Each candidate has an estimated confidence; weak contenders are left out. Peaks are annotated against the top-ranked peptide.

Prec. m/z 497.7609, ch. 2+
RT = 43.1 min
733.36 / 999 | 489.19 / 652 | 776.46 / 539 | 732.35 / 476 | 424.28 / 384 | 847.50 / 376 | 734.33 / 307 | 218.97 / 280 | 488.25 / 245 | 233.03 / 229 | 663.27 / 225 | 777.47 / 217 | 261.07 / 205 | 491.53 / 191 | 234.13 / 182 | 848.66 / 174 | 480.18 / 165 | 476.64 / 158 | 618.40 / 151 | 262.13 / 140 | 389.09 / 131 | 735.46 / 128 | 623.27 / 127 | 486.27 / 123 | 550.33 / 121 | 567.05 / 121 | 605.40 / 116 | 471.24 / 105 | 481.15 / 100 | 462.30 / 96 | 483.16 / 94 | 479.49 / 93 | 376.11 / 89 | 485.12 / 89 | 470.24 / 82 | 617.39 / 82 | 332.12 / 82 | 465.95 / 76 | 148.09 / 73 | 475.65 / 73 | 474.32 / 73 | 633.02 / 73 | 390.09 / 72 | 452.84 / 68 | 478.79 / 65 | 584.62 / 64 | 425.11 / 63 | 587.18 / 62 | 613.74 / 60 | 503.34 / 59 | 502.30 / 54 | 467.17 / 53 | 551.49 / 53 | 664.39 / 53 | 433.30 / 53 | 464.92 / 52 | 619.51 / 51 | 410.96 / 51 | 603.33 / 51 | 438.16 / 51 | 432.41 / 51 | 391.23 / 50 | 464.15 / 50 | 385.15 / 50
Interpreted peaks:
| m/z | ion |
|---|---|
| 391.23 | y3 |
| 605.40 | y5 |
| 733.36 | y6 |
| 847.50 | y7 |
| 424.28 | y7^2 |
| 503.34 | b4 |
| 486.27 | b4-17 |
| 262.13 | b2 or y2 |
| 489.19 | parent-18^2 |
| 734.33 | y6 13C |
| 848.66 | y7 13C |
Putative peptide: FNKLTEDK
How sure: 99%
PTMs: none; Chemical formula: C44H71N11O15; Calculated monoisotopic mass: 993.5131 Da; Intensity explained: 35%; Bond coverage: 5 of 7; Observed mass: 993.507 Da; Order not fixed by the main ion series: E6-K8

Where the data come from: Material from Homo sapiens was analysed. Protease used: trypsin. Acquired on LTQ Orbitrap Velos with CID. Fragment m/z values are accurate only to about 0.5.